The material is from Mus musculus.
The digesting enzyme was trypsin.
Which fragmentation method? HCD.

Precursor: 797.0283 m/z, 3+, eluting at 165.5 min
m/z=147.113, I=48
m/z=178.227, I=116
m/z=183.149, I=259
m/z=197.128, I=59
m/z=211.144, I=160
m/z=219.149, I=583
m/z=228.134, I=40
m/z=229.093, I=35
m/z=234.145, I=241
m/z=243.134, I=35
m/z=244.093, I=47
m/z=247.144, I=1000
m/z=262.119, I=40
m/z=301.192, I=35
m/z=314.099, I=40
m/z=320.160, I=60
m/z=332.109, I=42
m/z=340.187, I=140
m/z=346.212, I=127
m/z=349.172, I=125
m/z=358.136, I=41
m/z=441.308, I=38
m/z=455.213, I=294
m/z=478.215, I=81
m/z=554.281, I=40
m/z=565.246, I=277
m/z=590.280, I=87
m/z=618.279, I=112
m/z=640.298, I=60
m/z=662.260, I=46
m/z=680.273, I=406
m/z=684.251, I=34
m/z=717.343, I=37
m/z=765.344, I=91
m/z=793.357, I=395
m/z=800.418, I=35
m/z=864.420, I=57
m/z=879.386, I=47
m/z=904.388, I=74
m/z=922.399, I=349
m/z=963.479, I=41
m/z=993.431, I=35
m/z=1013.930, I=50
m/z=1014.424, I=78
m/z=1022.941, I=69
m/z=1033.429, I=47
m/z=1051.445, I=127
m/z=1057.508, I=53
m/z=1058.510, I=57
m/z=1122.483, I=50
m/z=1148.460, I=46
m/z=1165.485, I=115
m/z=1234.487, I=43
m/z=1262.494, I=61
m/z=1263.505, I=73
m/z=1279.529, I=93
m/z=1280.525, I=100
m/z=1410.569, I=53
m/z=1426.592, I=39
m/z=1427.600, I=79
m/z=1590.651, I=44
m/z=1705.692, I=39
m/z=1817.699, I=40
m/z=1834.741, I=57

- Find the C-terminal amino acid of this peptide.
  Lysine, written K.

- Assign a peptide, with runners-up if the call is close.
  VFVPIEDYFNNEELDSEDSK
Posterior probability: 0.99
Also possible: none close

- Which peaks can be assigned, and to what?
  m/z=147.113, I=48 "y1"
m/z=178.227, I=116 "n/a"
m/z=183.149, I=259 "PI-CO internal"
m/z=197.128, I=59 "VP internal"
m/z=211.144, I=160 "PI internal"
m/z=219.149, I=583 "a2"
m/z=228.134, I=40 "n/a"
m/z=229.093, I=35 "NN internal"
m/z=234.145, I=241 "y2"
m/z=243.134, I=35 "IE internal"
m/z=244.093, I=47 "NE internal"
m/z=247.144, I=1000 "b2"
m/z=262.119, I=40 "FN internal"
m/z=301.192, I=35 "n/a"
m/z=314.099, I=40 "DSE-H2O internal"
m/z=320.160, I=60 "n/a"
m/z=332.109, I=42 "DSE internal"
m/z=340.187, I=140 "PIE internal"
m/z=346.212, I=127 "b3"
m/z=349.172, I=125 "y3"
m/z=358.136, I=41 "NNE internal"
m/z=441.308, I=38 "n/a"
m/z=455.213, I=294 "PIED internal"
m/z=478.215, I=81 "y4"
m/z=554.281, I=40 "n/a"
m/z=565.246, I=277 "y5"
m/z=590.280, I=87 "n/a"
m/z=618.279, I=112 "PIEDY internal"
m/z=640.298, I=60 "n/a"
m/z=662.260, I=46 "y6-H2O"
m/z=680.273, I=406 "y6"
m/z=684.251, I=34 "n/a"
m/z=717.343, I=37 "n/a"
m/z=765.344, I=91 "PIEDYF internal"
m/z=793.357, I=395 "y7"
m/z=800.418, I=35 "b7"
m/z=864.420, I=57 "n/a"
m/z=879.386, I=47 "n/a"
m/z=904.388, I=74 "y8-H2O"
m/z=922.399, I=349 "y8"
m/z=963.479, I=41 "b8"
m/z=993.431, I=35 "n/a"
m/z=1013.930, I=50 "y17-NH3^2"
m/z=1014.424, I=78 "y17-NH3^2 isotope"
m/z=1022.941, I=69 "n/a"
m/z=1033.429, I=47 "y9-H2O"
m/z=1051.445, I=127 "y9"
m/z=1057.508, I=53 "n/a"
m/z=1058.510, I=57 "n/a"
m/z=1122.483, I=50 "n/a"
m/z=1148.460, I=46 "y10-NH3"
m/z=1165.485, I=115 "y10"
m/z=1234.487, I=43 "n/a"
m/z=1262.494, I=61 "y11-NH3"
m/z=1263.505, I=73 "y11-NH3 isotope"
m/z=1279.529, I=93 "y11"
m/z=1280.525, I=100 "y11 isotope"
m/z=1410.569, I=53 "n/a"
m/z=1426.592, I=39 "y12"
m/z=1427.600, I=79 "n/a"
m/z=1590.651, I=44 "n/a"
m/z=1705.692, I=39 "n/a"
m/z=1817.699, I=40 "n/a"
m/z=1834.741, I=57 "n/a"

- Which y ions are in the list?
  y1, y2, y3, y4, y5, y6, y7, y8, y9, y10, y11 and y12.